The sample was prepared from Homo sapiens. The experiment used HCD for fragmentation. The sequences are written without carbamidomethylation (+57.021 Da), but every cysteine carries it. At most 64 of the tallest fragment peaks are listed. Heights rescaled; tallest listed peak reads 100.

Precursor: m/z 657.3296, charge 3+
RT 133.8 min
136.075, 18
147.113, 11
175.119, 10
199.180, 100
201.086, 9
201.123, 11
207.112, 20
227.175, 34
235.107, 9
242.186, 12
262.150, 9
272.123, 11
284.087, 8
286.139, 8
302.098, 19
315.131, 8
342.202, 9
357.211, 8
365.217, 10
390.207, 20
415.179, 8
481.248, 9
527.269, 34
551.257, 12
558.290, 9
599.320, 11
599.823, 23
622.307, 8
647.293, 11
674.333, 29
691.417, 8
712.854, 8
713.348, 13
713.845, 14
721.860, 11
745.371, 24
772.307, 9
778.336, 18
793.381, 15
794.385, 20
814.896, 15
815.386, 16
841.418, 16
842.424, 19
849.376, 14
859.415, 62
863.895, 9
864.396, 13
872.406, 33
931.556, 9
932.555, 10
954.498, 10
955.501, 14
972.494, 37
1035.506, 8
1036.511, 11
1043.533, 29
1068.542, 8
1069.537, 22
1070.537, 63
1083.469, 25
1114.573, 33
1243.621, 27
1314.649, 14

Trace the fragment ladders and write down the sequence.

The neutral mass is 1968.967 Da for the 3+ precursor at m/z 657.3296.

For the y series, read from the C-terminus and start from water plus a proton (19.018):
y1 175.119: +156.101 = R
y2 262.150: +87.031 = S
y3 390.207: +128.057 = Q
y4 527.269: +137.062 = H
y5 674.333: +147.064 = F
y6 745.371: +71.038 = A
y7 859.415: +114.044 = N
y8 972.494: +113.079 = L/I
y9 1043.533: +71.039 = A
y10 1114.573: +71.040 = A
y11 1243.621: +129.048 = E
y12 1314.649: +71.028 = A
From the last y ion up to MH+: 655.33 = an unassigned stretch

Start at 1.007 (a proton) and follow the b series from the N-terminus:
b2 227.175: +226.168 = a mass that would fit L/I + L/I
b3 342.202: +115.027 = a mass that would fit D

From b 342.202, y 1314.649 and the neutral mass: 314.13 = maybe Q + W; order not shown

The steps fix <gap 226.168><gap 115.027><gap 314.13>AEAALNAFHQSR, where a mass stands for residues that they leave open. L is written for L/I.

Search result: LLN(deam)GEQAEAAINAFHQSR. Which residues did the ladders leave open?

Gap 226.168 -> LL (226.168)
Gap 115.027 -> N(deam) (115.027)
Gap 314.13 -> GEQ (314.123)
Whole peptide: calculated 1968.965 Da, measured 1968.967.

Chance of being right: 0.99
Annotated peaks: 175.119 y1; 199.180 a2; 201.086 AE internal; 227.175 b2; 262.150 y2; 272.123 AEA internal; 284.087 N(deam)GE-H2O internal; 286.139 LN(deam)G internal; 302.098 N(deam)GE internal; 315.131 GEQ internal; 342.202 b3; 390.207 y3; 415.179 LN(deam)GE internal; 527.269 y4; 622.307 y11 2+; 674.333 y5; 712.854 y13-H2O 2+; 713.348 y13-NH3 2+; 713.845 y13-NH3 2+ M+1; 721.860 y13 2+; 745.371 y6; 814.896 y15 2+; 841.418 y7-H2O; 859.415 y7; 863.895 y16-NH3 2+; 864.396 y16-NH3 2+ M+1; 872.406 y16 2+; 954.498 y8-H2O; 972.494 y8; 1043.533 y9; 1114.573 y10; 1243.621 y11; 1314.649 y12